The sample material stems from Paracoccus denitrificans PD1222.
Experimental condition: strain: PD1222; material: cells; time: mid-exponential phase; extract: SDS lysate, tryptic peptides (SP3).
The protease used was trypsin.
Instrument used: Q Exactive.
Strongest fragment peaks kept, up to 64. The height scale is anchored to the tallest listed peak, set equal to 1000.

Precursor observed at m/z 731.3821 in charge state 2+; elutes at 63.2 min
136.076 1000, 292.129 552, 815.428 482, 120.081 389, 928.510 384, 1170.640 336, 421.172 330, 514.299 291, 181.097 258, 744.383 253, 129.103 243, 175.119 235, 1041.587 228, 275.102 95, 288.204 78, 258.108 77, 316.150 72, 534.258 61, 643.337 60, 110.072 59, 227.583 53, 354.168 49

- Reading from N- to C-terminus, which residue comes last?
  Arginine [R].

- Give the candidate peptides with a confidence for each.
  YQELLATEPEIR
How sure: firm, 99%

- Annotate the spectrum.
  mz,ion
175.119,y(1)
288.204,y(2)
514.299,y(4)
643.337,y(5)
744.383,y(6)
815.428,y(7)
928.510,y(8)
1041.587,y(9)
1170.640,y(10)
292.129,b(2)
421.172,b(3)
534.258,b(4)
275.102,b(2)-NH3
258.108,QE internal
136.076,imm Y

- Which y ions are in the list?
  y1, y2, y4, y5, y6, y7, y8, y9 and y10.